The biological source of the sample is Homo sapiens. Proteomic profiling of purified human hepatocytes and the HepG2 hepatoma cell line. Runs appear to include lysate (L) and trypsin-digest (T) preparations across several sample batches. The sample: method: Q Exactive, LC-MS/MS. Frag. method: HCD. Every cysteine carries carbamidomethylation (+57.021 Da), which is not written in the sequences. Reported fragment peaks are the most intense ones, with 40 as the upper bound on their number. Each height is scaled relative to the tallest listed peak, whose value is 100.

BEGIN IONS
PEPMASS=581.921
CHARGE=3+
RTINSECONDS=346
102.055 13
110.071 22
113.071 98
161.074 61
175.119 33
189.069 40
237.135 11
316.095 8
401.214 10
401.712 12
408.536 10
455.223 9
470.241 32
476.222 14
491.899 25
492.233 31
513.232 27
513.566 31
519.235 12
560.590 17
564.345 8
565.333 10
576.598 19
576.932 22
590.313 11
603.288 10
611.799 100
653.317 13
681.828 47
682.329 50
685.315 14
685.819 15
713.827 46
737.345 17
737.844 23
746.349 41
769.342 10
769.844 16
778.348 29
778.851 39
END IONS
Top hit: GMEGM(ox)GPEHSSARPER
Chance of being right: 0.99
Mods: oxidation on M5; Chemical formula: C68H110N24O26S2; Observed mass: 1742.741 Da
Marked peaks: 102.055 is imm E; 110.071 is imm H; 161.074 is a2; 175.119 is y1; 189.069 is b2; 401.214 is y3; 401.712 is y7^2; 470.241 is y8^2; 476.222 is y13^3; 519.235 is y14^3; 560.590 is precursor-CH4SO^3; 603.288 is y11-NH3^2; 611.799 is y11^2; 653.317 is y12-CH4SO^2; 681.828 is y13-CH4SO^2; 682.329 is y13-CH4SO^2 M+1; 685.315 is y12^2; 685.819 is y12^2 M+1; 713.827 is y13^2; 746.349 is y14-CH4SO^2; 769.342 is y14-H2O^2; 769.844 is y14-H2O^2 M+1; 778.348 is y14^2; 778.851 is y14^2 M+1